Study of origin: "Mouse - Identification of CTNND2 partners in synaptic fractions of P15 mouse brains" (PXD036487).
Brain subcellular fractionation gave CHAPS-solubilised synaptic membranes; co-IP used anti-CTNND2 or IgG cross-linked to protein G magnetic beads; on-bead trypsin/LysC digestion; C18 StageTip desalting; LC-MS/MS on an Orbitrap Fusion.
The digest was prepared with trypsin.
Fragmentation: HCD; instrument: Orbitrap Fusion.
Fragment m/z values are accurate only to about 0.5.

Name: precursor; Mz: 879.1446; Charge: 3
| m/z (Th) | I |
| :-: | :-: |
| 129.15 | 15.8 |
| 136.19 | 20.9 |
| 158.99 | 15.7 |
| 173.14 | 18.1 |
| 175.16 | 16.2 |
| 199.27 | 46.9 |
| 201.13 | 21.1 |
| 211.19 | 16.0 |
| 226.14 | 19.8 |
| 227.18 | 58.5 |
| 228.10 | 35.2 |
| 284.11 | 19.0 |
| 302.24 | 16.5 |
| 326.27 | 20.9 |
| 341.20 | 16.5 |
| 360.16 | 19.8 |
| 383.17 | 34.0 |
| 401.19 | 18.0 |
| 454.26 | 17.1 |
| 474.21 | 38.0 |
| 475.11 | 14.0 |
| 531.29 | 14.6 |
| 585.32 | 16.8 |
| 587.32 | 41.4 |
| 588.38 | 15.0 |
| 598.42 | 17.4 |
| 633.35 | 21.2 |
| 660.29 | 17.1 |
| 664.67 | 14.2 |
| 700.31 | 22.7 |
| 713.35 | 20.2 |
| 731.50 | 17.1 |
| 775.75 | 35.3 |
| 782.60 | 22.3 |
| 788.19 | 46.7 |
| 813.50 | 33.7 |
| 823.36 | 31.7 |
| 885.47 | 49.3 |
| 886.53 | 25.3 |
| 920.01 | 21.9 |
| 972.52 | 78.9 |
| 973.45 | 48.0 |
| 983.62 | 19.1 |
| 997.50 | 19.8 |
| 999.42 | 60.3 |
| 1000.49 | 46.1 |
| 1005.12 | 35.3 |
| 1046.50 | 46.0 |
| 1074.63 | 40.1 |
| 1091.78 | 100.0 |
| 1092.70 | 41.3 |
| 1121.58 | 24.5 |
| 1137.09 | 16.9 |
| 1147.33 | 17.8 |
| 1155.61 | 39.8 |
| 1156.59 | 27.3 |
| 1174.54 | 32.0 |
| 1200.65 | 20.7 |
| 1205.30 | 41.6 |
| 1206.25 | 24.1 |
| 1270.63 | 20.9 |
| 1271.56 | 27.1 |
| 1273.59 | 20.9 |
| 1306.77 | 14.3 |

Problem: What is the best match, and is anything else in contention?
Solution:
1) LLVQPIREATGQEDISGQLINGAGR (99%)

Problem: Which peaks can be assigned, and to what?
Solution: 175.16 (y1), 360.16 (y4), 474.21 (y5), 587.32 (y6), 700.31 (y7), 885.47 (y9), 972.52 (y10), 1200.65 (y12), 1091.78 (y21^2+), 1155.61 (y22^2+), 1205.30 (y23^2+), 227.18 (b2), 326.27 (b3), 454.26 (b4), 1121.58 (b10), 1306.77 (b12), 775.75 (b14^2+), 199.27 (a2), 475.11 (y5 iso1), 588.38 (y6 iso1), 886.53 (y9 iso1), 973.45 (y10 iso1)

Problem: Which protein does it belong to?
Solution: WD repeat-containing protein 81 (Wdr81, Q5ND34), residues 606 to 630.

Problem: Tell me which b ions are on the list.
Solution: b2, b3, b4, b10, b12 and b14.